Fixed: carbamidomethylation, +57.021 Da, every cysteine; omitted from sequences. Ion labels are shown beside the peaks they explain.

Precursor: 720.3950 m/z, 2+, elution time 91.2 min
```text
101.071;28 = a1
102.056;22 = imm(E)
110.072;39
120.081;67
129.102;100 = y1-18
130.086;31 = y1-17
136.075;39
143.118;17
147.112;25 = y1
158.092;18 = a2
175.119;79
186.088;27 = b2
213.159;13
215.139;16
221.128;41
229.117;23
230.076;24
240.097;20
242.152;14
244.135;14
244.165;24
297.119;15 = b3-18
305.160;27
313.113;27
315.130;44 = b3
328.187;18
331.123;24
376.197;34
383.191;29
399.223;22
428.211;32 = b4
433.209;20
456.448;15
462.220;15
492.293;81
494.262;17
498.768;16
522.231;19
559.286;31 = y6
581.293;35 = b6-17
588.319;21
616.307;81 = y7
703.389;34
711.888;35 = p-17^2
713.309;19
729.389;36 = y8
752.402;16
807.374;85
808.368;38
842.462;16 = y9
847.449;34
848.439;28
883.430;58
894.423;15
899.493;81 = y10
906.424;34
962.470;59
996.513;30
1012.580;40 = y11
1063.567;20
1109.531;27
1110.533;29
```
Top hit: QGEIIGLLGPNGSGK 0.99
Molecular formula: C62H106N18O21
Bonds covered: 9 of 14
Species: Bacillus atrophaeus

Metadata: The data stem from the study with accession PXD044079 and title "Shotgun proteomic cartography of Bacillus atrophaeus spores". Species of origin: Bacillus atrophaeus ATCC 9372. Sample conditions: strain: ATCC 9372; material: spores; extract: SDS-PAGE single band, trypsin digest. The peptides result from digestion with trypsin. Spectra were acquired on Q Exactive HF.